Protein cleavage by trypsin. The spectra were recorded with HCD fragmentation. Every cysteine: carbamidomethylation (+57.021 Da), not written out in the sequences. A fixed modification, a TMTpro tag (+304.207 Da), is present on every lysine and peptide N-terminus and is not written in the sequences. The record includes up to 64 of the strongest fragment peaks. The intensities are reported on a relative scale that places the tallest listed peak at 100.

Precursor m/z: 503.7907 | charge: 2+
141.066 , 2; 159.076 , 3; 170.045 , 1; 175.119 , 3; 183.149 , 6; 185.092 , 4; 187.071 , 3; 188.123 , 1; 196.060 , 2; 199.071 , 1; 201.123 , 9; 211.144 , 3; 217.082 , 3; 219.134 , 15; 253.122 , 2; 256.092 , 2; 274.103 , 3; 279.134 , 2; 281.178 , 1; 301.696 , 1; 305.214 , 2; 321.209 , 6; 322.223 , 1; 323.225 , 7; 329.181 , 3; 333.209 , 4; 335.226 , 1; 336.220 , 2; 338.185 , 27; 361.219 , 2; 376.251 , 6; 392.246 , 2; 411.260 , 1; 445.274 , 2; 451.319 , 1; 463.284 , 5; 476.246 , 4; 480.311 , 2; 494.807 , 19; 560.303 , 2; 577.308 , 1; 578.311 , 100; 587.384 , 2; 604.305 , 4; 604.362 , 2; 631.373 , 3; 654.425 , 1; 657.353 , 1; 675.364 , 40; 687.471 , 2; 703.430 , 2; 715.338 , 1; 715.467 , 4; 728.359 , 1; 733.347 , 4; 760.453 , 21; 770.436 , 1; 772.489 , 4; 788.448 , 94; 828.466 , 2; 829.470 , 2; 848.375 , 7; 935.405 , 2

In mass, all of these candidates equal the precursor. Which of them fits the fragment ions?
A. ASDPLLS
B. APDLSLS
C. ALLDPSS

ASDPLLS (A).

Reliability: probable, 95%
Ions assigned:
  183.149 int. PL-CO
  201.123 y2-H2O
  211.144 int. PL
  219.134 y2
  305.214 intact tag
  376.251 b1
  411.260 y4-H2O
  445.274 b2-H2O
  463.284 b2
  560.303 b3-H2O
  578.311 b3
  657.353 b4-H2O
  675.364 b4
  760.453 a5
  770.436 b5-H2O
  788.448 b5